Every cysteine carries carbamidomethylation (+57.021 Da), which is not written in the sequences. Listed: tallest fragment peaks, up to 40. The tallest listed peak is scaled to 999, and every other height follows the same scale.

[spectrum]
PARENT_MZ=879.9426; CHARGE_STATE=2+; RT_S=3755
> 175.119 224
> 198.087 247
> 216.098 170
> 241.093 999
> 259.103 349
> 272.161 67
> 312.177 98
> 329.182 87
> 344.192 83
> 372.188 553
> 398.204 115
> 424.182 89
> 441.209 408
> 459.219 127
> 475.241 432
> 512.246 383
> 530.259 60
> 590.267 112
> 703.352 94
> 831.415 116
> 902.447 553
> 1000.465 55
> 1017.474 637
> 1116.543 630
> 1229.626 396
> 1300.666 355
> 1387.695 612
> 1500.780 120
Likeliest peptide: [+43.0058]-SQLSALVDAQLDYHR (prob. 99%)
Mods: carbamylation on the N-terminus; Chemical formula: C75H119N23O26; Calculated mass: 1757.8697 Da; Precursor mass error: +0.6 ppm; Matched intensity: 92%; Observed mass: 1757.871 Da
Fragment ions: y1 175.119 | y2 312.177 | y3 475.241 | y4 590.267 | y5 703.352 | y6 831.415 | y7 902.447 | y8 1017.474 | y9 1116.543 | y10 1229.626 | y11 1300.666 | y12 1387.695 | y13 1500.780 | b2 259.103 | b3 372.188 | b4 459.219 | b5 530.259 | b2-18 241.093 | b4-18 441.209 | b5-18 512.246 | a3 344.192 | internal LSA 272.161 | internal QLS 329.182

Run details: The sample originates from Homo sapiens. Conditions of this sample: clinical group: histologically normal; time: adult; material: monocytes; extract: basic reversed-phase peptide fractionation; method: basic reversed-phase fractionation, LTQ Orbitrap Elite; fraction: 14. Fragmented using HCD.